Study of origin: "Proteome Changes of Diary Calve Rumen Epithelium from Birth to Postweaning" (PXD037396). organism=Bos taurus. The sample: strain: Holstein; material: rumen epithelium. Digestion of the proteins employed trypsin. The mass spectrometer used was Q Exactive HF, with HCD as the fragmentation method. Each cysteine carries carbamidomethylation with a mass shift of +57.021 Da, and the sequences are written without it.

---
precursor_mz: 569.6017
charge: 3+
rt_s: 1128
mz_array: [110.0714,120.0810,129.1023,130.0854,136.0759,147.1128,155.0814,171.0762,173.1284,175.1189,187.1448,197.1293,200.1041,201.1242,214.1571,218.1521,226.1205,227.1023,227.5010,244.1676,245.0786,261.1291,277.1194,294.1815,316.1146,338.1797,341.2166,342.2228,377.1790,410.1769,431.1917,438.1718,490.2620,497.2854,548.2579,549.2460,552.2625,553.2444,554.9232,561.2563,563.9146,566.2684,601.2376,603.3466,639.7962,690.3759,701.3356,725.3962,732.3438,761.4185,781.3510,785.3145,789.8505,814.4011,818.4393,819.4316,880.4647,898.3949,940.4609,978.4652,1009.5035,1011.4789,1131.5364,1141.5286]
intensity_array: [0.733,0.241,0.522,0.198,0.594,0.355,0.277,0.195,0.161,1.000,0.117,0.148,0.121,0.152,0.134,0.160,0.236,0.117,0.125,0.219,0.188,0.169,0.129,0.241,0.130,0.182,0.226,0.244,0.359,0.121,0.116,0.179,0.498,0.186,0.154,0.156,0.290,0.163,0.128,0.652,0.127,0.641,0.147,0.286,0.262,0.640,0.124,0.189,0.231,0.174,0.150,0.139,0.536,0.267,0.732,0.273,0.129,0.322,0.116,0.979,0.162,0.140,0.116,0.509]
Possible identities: {"KN(+0.98)GQHYCGASLISDR": "99%"}
Chemical formula: C70H111N23O25S; Calculated monoisotopic mass: 1705.7842 Da; Precursor mass error: -0.6 ppm; Cleavages seen: 12 of 14; Precursor neutral mass: 1705.783 Da; Order taken from the database: G3-Q4, S13-D14
Ions assigned:
- y1, 175.1189
- y9, 978.4652
- immonium H, 110.0714
- y8, 818.4393
- b5, 566.2684
- y6, 690.3759
- immonium Y, 136.0759
- y14^2+, 789.8505
- y10, 1141.5286
- y4, 490.2620
- y3, 377.1790
- y5, 603.3466
- y11^2+, 639.7962
- b2-H2O, 226.1205
- y13^2+, 732.3438
- internal-N(+0.98)GQH, 438.1718
- y7, 761.4185
- internal-SL-CO, 173.1284
- b5-NH3, 549.2460
- b5-H2O, 548.2579
- internal-SL, 201.1242
- b2-NH3, 227.1023